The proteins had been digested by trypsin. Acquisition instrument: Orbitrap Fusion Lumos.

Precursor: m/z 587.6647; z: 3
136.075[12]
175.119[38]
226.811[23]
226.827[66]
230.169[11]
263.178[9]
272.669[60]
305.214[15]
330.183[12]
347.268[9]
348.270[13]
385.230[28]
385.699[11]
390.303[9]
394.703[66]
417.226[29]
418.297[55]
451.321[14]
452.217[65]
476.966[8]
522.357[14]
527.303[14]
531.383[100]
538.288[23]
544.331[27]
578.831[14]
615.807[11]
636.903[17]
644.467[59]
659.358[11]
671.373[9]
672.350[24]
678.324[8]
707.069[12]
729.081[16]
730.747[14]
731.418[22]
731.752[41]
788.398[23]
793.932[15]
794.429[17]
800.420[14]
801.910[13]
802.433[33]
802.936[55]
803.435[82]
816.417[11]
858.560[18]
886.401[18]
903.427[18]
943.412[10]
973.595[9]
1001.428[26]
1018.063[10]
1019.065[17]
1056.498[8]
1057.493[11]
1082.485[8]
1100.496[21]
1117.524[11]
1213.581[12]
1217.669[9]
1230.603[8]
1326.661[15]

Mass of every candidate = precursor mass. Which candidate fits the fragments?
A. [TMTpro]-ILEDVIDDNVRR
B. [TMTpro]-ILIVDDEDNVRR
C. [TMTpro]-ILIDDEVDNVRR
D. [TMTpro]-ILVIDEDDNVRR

[TMTpro]-ILIVDDEDNVRR (B). Matched b and y fragment ions: 12 for A, 19 for B, 14 for C and 15 for D.

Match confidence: 99%
Ions assigned: 175.119 is y1; 272.669 is y4²⁺; 305.214 is whole tag; 330.183 is y5²⁺; 385.699 is y6-H2O²⁺; 390.303 is a1; 394.703 is y6²⁺; 418.297 is b1; 452.217 is y7²⁺; 527.303 is y4-NH3; 531.383 is b2; 544.331 is y4; 615.807 is y10²⁺; 644.467 is b3; 659.358 is y5; 672.350 is y11²⁺; 788.398 is y6; 793.932 is b11²⁺; 794.429 is b11²⁺ 13C; 858.560 is b5; 886.401 is y7-NH3; 903.427 is y7; 973.595 is b6; 1001.428 is y8-NH3; 1100.496 is y9-NH3; 1117.524 is y9; 1213.581 is y10-NH3; 1230.603 is y10; 1326.661 is y11-NH3